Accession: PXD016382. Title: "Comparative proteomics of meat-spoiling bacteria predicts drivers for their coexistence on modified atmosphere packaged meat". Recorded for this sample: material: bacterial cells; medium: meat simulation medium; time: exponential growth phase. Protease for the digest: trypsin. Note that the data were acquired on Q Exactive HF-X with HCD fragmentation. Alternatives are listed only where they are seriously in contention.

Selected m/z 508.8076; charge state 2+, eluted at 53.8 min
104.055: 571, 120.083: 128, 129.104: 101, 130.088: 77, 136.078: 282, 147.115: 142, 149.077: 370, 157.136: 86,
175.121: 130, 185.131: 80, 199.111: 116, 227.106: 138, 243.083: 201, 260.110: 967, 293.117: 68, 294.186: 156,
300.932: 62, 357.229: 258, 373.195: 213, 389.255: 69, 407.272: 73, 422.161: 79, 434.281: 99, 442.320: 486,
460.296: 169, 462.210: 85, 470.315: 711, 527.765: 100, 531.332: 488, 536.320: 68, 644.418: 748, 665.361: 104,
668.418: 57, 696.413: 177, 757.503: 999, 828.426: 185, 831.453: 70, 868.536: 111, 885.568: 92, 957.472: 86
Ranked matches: {"MQILAALTR": "confident"}
Mods: none | Theoretical neutral mass: 1015.5848 Da | Bond coverage: 7 of 8 | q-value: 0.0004 | Order not shown by the fragments: L7-T8
Fragment assignments: y1 = 175.12; y3 = 389.26; y4 = 460.30; y5 = 531.33; y6 = 644.42; y7 = 757.50; y8 = 885.57; b2 = 260.11; b3 = 373.20; y8-NH3 = 868.54; y8-H2O++ = 434.28; b2-NH3 = 243.08; internal-LA-CO = 157.14; internal-LA = 185.13; imm(M) = 104.06